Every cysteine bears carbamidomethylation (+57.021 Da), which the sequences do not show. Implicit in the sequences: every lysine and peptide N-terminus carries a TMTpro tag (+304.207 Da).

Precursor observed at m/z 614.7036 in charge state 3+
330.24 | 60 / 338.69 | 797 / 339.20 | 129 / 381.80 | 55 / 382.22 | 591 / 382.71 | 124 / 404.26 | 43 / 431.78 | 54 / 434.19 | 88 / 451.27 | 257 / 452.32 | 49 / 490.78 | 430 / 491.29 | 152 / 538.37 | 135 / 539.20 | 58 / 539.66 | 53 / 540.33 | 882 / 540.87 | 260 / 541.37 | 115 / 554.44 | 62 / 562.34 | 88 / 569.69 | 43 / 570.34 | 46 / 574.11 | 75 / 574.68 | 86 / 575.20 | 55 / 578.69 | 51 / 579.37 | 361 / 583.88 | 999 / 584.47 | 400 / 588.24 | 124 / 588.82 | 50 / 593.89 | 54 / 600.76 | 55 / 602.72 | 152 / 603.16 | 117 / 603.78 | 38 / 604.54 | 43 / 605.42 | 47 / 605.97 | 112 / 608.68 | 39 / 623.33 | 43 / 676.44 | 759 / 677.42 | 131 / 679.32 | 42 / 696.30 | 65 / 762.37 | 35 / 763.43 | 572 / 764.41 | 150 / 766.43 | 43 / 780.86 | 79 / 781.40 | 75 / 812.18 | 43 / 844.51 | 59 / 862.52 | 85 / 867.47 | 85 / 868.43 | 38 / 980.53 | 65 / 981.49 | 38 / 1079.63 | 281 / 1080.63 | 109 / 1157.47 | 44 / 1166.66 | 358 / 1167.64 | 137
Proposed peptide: ATYLNLVSPQK
Estimated confidence: 0.99
Next best: none in contention
Mods: only the fixed ones
Theoretical neutral mass: 1841.0908 Da
Share of listed intensity explained: 69%
Cleavages seen: 6 of 10
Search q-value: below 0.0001
Precursor neutral mass: 1841.089 Da
Order taken from the database: A1-N5
Matched peaks: 338.69 -> y_3²⁺, 382.22 -> y_4²⁺, 431.78 -> y_5²⁺, 434.19 -> b_5²⁺ or y_1-NH3, 451.27 -> y_1, 452.32 -> y_1+i, 490.78 -> b_6²⁺, 540.33 -> b_7²⁺, 562.34 -> y_2-NH3, 579.37 -> y_2, 583.88 -> b_8²⁺, 676.44 -> y_3, 677.42 -> y_3+i, 763.43 -> y_4, 764.41 -> y_4+i, 844.51 -> y_5-H2O, 862.52 -> y_5, 867.47 -> b_5, 868.43 -> b_5+i, 980.53 -> b_6, 981.49 -> b_6+i, 1079.63 -> b_7, 1080.63 -> b_7+i, 1166.66 -> b_8, 1167.64 -> b_8+i

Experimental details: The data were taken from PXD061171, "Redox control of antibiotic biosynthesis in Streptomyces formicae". Species of origin: Streptomyces formicae. Conditions of this sample: material: whole-cell biomass; medium: SFM agar; time: 5 days growth. The sample was digested using trypsin. Mass spectrometer Orbitrap Eclipse, fragmentation CID. The fragment scans are low resolution (about ±0.5 m/z).